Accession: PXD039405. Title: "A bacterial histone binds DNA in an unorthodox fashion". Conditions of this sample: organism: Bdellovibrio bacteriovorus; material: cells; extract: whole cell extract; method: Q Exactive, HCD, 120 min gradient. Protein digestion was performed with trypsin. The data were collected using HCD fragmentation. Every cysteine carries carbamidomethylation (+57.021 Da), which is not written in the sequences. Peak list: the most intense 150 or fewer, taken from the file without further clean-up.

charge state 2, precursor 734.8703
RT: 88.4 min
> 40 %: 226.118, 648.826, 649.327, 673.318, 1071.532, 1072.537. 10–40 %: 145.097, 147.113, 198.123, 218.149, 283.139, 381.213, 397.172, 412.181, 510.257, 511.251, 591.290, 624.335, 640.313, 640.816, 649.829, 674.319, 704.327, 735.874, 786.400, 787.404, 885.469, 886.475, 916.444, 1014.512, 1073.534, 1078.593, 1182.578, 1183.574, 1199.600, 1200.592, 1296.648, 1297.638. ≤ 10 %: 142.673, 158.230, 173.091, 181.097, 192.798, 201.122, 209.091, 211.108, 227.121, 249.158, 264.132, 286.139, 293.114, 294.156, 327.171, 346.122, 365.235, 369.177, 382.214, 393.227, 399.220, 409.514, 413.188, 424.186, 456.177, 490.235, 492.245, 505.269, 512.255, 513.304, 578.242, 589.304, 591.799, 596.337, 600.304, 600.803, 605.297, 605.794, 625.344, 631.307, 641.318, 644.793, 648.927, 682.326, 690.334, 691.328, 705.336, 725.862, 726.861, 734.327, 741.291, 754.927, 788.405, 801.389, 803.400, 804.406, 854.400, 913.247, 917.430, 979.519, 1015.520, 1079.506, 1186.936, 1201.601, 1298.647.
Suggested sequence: ATPQGEVLYEYAK (confident, 99%)
Mods: none; Formula: C67H101N15O22; Monoisotopic mass: 1467.7246 Da; Mass error: +1.0 ppm; Backbone bonds with an ion: 11 of 12
Ion assignments: 145.097 a2, 147.113 y1, 173.091 b2, 198.123 internal PQ-CO, 201.122 y2-NH3, 218.149 y2, 226.118 internal PQ, 227.121 internal PQ iso1, 283.139 internal PQG, 286.139 internal GEV, 293.114 internal YE, 381.213 y3, 382.214 y3 iso1, 399.220 internal GEVL, 412.181 internal PQGE, 413.188 internal PQGE iso1, 456.177 internal YEY, 492.245 y4-H2O, 505.269 internal EVLY, 510.257 y4, 511.251 internal PQGEV, 512.255 internal PQGEV iso1, 591.290 y10-H2O^2, 600.304 y10^2, 600.803 y10^2 iso1, 624.335 internal PQGEVL, 625.344 internal PQGEVL iso1, 640.313 y11-NH3^2, 640.816 y11-NH3^2 iso1, 641.318 y11-NH3^2 iso2, 648.826 y11^2, 649.327 y11^2 iso1, 649.829 y11^2 iso2, 673.318 y5, 674.319 y5 iso1, 725.862 p-H2O^2, 786.400 y6, 787.404 y6 iso1, 788.405 y6 iso2, 885.469 y7, 886.475 y7 iso1, 1014.512 y8, 1015.520 y8 iso1, 1071.532 y9, 1072.537 y9 iso1, 1073.534 y9 iso2, 1182.578 y10-NH3, 1183.574 y10-NH3 iso1, 1199.600 y10, 1296.648 y11